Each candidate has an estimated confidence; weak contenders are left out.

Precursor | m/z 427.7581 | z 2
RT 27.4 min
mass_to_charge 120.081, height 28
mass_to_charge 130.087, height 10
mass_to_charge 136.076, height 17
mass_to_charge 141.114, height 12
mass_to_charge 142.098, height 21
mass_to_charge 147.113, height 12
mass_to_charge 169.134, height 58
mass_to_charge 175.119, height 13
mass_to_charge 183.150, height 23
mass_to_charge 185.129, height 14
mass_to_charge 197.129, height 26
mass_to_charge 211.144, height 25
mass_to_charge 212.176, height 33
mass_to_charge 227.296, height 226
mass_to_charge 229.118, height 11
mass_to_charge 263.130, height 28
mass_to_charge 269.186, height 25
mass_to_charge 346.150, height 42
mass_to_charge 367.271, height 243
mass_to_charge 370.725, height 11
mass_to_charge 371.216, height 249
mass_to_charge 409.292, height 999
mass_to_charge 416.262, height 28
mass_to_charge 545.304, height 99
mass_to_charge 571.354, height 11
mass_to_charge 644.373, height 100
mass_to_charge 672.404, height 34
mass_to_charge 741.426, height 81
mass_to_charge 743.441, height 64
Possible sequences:
1. LPVQ[+0.9840]LQR - 0.95
Modifications: deamidation on Q4
Formula: C38H67N11O11
Mass error: -0.6 ppm
Measured neutral mass: 853.502 Da
Residues the ladder does not order: L5-Q6
Matched peaks:
mass_to_charge 120.081, height 28, label ?
mass_to_charge 130.087, height 10, label ?
mass_to_charge 136.076, height 17, label ?
mass_to_charge 141.114, height 12, label ?
mass_to_charge 142.098, height 21, label ?
mass_to_charge 147.113, height 12, label ?
mass_to_charge 169.134, height 58, label ?
mass_to_charge 175.119, height 13, label y1
mass_to_charge 183.150, height 23, label a2
mass_to_charge 185.129, height 14, label ?
mass_to_charge 197.129, height 26, label ?
mass_to_charge 211.144, height 25, label b2
mass_to_charge 212.176, height 33, label ?
mass_to_charge 227.296, height 226, label ?
mass_to_charge 229.118, height 11, label ?
mass_to_charge 263.130, height 28, label ?
mass_to_charge 269.186, height 25, label ?
mass_to_charge 346.150, height 42, label ?
mass_to_charge 367.271, height 243, label ?
mass_to_charge 370.725, height 11, label ?
mass_to_charge 371.216, height 249, label y6 2+
mass_to_charge 409.292, height 999, label ?
mass_to_charge 416.262, height 28, label y3
mass_to_charge 545.304, height 99, label y4
mass_to_charge 571.354, height 11, label ?
mass_to_charge 644.373, height 100, label y5
mass_to_charge 672.404, height 34, label ?
mass_to_charge 741.426, height 81, label y6
mass_to_charge 743.441, height 64, label ?

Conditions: The sample is from Homo sapiens. For digestion, trypsin was used. Spectra were acquired by HCD fragmentation; the instrument was Orbitrap Exploris 480.